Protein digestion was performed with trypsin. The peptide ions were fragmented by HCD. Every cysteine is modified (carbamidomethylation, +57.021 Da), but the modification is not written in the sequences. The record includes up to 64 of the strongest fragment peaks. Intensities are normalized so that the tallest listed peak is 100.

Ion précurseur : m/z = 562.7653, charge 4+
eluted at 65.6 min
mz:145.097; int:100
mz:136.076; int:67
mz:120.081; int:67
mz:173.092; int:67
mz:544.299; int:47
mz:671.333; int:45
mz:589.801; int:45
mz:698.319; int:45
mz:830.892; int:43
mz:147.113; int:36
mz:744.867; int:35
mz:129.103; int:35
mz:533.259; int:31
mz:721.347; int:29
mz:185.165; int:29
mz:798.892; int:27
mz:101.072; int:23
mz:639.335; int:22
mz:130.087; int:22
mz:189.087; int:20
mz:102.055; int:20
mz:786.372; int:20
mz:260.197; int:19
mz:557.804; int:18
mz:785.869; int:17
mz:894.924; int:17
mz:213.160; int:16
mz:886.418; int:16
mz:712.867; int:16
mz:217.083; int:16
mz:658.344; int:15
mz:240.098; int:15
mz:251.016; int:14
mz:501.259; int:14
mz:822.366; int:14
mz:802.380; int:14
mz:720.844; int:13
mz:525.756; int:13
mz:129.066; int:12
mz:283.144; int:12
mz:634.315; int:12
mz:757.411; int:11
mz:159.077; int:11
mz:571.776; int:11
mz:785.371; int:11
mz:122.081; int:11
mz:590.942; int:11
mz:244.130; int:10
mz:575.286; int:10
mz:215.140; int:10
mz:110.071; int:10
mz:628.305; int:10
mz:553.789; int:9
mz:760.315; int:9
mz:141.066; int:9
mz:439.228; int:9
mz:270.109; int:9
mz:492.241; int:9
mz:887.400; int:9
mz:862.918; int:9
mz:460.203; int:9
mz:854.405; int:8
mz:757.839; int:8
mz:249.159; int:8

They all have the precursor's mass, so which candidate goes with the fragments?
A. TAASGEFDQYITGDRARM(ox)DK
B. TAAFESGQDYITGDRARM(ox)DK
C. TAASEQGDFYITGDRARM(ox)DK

Candidate C, TAASEQGDFYITGDRARM(ox)DK. Match counts for b and y ions: 7 for A, 7 for B and 13 for C.

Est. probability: 0.99
Assigned peaks: [(101.072, "immonium Q"), (102.055, "immonium E"), (120.081, "immonium F"), (129.103, "y1-H2O"), (130.087, "y1-NH3"), (136.076, "immonium Y"), (141.066, "internal AS-H2O"), (145.097, "a2"), (147.113, "y1"), (159.077, "internal AS"), (173.092, "b2"), (189.087, "internal SE-CO"), (215.140, "internal IT"), (217.083, "internal SE"), (244.130, "b3"), (283.144, "y4++"), (460.203, "b5"), (501.259, "y9-CH4SO++"), (533.259, "y9++"), (557.804, "y10-CH4SO++"), (589.801, "y10++"), (639.335, "y11-CH4SO++"), (671.333, "y11++"), (712.867, "y12-CH4SO++"), (744.867, "y12++"), (760.315, "b8"), (798.892, "y14-CH4SO++"), (802.380, "y13++"), (830.892, "y14++"), (862.918, "y15-CH4SO++"), (894.924, "y15++")]